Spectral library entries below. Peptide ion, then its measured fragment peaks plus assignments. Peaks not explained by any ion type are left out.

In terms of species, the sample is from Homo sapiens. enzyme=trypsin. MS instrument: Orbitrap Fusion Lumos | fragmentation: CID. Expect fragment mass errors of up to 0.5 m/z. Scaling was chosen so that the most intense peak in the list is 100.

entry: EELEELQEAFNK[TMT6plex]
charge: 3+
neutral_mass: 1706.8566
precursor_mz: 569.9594
masses: [319.44, 354.95, 376.20, 377.21, 473.25, 483.41, 490.28, 491.31, 501.01, 536.50, 540.09, 604.74, 620.35, 637.35, 725.53, 743.37, 1054.39, 1071.47]
heights: [35, 15, 53, 11, 11, 51, 100, 43, 48, 74, 27, 36, 11, 49, 20, 12, 12, 22]
label: ["y3 2+", "y4 2+", "y1", "y1 isotope", "y2-NH3 or a4", "y6 2+", "y2", "y2 isotope", "b8 2+", "b9 2+", "y7 2+", "y8 2+", "y3-NH3", "y3", "y10 2+", "b6", "b9-NH3", "b9"]
Match probability: 99%

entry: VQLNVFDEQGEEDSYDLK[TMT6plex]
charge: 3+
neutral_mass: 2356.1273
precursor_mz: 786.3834
masses: [376.29, 377.25, 489.34, 490.37, 554.30, 555.30, 604.35, 605.36, 633.86, 701.37, 702.34, 707.09, 767.36, 768.36, 771.22, 796.09, 829.14, 854.52, 902.31, 935.38, 945.41, 952.36, 991.90, 1009.41, 1073.49, 1074.48, 1573.59]
heights: [78, 17, 51, 13, 36, 18, 100, 36, 12, 37, 20, 24, 30, 15, 11, 14, 36, 12, 12, 38, 12, 16, 69, 11, 23, 19, 12]
label: ["y1", "y1 isotope", "y2", "y2 isotope", "b5", "b5 isotope", "y3", "y3 isotope", "y9-H2O 2+", "b6", "b6 isotope", "y10 2+", "y4", "y4 isotope", "y11 2+", "b14 2+", "y12 2+", "y5", "y13 2+", "b16 2+", "b8", "y14 2+ or y6-NH3", "b17 2+", "y15 2+", "b9", "b9 isotope", "b14-NH3"]
Match probability: 99%